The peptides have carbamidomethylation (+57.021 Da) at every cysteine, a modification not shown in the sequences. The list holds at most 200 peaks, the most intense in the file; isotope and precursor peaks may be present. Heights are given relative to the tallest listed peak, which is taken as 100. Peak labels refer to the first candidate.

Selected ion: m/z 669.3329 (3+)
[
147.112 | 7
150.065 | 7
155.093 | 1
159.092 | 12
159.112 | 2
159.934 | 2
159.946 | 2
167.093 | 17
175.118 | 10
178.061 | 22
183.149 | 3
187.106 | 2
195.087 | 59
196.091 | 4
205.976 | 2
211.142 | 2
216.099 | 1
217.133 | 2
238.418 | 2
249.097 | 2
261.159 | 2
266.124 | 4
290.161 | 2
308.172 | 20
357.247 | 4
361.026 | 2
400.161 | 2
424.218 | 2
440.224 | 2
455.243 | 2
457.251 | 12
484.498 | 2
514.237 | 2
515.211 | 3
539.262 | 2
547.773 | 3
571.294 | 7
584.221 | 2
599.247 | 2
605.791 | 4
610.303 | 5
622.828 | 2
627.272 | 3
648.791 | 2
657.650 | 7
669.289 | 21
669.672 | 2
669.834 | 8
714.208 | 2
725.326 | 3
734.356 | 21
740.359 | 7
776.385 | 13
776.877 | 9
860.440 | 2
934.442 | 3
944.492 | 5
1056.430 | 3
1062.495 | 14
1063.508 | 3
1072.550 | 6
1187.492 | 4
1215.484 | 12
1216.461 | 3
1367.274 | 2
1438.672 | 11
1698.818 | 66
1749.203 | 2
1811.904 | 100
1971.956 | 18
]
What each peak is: [(167.09, "a(2)"), (175.12, "y(1)"), (183.15, "int PI-28"), (195.09, "b(2)"), (196.09, "b(2) 13C"), (211.14, "int PI"), (261.16, "int LF"), (290.16, "b(3)-18"), (308.17, "b(3)"), (424.22, "y(7)^2"), (440.22, "y(4)-17"), (455.24, "b(4)"), (457.25, "y(4)"), (571.29, "y(5)"), (734.36, "y(6)"), (776.39, "y(13)^2"), (934.44, "b(8)"), (944.49, "y(8)"), (1062.50, "b(9)"), (1072.55, "y(9)"), (1438.67, "y(12)"), (1698.82, "y(14)"), (1811.90, "y(15)")]
Interpretation: GHLFLQTDQPIYNPGQR + a sodium ion in place of a proton (+21.982 Da) (site open), 90%
Measured neutral mass: 2004.977 Da

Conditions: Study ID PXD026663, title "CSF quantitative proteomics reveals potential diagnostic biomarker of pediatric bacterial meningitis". organism=Homo sapiens. Sample details: material: cerebrospinal fluid. Protein digestion was performed with trypsin. Instrument for these spectra: Q Exactive. Charge deconvolution was applied to those fragments whose charge was readable.